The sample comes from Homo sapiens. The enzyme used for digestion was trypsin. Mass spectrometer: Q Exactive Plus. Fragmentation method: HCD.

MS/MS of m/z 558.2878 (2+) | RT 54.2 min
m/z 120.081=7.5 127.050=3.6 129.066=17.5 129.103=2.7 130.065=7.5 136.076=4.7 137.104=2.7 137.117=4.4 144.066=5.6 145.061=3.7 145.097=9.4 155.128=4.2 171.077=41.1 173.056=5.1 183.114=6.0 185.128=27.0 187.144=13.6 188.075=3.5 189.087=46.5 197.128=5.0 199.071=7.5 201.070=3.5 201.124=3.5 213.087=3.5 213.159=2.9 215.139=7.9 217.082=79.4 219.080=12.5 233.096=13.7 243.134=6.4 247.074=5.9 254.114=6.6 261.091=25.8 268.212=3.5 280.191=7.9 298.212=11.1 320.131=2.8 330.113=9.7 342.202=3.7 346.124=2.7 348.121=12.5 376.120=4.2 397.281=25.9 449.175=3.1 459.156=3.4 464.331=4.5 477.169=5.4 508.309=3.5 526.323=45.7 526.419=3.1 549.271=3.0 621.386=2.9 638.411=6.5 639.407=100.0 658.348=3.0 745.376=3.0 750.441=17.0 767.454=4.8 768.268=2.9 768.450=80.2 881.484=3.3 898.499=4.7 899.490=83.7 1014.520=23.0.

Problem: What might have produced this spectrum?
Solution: TDMELEVLR(+10)
Reliability: near certain

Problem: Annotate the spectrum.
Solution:
639.407	y5
899.490	y7
768.450	y6
217.082	b2
189.087	a2
526.323	y4
185.128	y1
397.281	y3
261.091	int ME
1014.520	y8
750.441	y6-H2O
233.096	int ME-CO
219.080	int DM-CO
348.121	b3
298.212	y2
330.113	b3-H2O
215.139	int EL-CO
199.071	b2-H2O
243.134	int EL
247.074	int DM
477.169	b4
376.120	int DME
342.202	int LEV
508.309	y4-H2O
459.156	b4-H2O
881.484	y7-H2O
213.159	int VL
320.131	a3

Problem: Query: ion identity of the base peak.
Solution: m/z: 639.407 | Ion: y5 | Description: the last 5 residues (LEVLR), charge 1+